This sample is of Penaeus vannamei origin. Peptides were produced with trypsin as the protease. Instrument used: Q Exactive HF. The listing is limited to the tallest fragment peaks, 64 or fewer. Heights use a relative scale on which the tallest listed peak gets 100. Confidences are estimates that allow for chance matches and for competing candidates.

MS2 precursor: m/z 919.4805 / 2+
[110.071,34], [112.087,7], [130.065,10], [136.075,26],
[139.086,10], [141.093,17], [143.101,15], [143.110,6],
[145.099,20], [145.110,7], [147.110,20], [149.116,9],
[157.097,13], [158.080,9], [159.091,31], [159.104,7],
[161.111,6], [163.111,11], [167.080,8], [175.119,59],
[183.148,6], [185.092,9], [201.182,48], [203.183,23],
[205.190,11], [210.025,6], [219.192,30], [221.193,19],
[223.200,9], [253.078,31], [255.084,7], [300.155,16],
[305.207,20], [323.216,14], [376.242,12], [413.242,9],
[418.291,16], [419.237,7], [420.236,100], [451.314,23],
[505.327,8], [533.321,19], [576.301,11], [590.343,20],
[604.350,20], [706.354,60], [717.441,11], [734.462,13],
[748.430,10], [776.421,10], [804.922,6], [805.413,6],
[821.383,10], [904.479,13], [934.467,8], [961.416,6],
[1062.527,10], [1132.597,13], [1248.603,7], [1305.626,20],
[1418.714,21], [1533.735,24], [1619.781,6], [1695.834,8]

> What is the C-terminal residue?
R, that is, arginine.

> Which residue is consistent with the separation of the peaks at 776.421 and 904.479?
Peak-to-peak difference 128.058; matches glutamine (Q), residue mass 128.059.

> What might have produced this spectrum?
[+304.2054]-DLGWQLDTGMLER (confidence 0.99)

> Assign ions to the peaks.
112.087  imm. R-NH3
159.091  imm. W
175.119  y1
420.236  b1
505.327  a2
533.321  b2
590.343  b3
706.354  y6
748.430  a4
776.421  b4
821.383  y7
904.479  b5
934.467  y8
1062.527  y9
1132.597  b7
1248.603  y10
1305.626  y11
1418.714  y12

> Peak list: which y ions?
y1, y6, y7, y8, y9, y10, y11 and y12.

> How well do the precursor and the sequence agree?
A theoretical m/z of 919.4746 puts the error at +6.4 ppm.

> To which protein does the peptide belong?
26S proteasome non-ATPase regulatory subunit 6 (C7M84_014362, A0A423STL8), residues 60 to 72.

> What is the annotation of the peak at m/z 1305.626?
Assignment for m/z 1305.626: y11, i.e. the last 11 residues (GWQLDTGMLER), charge 1+.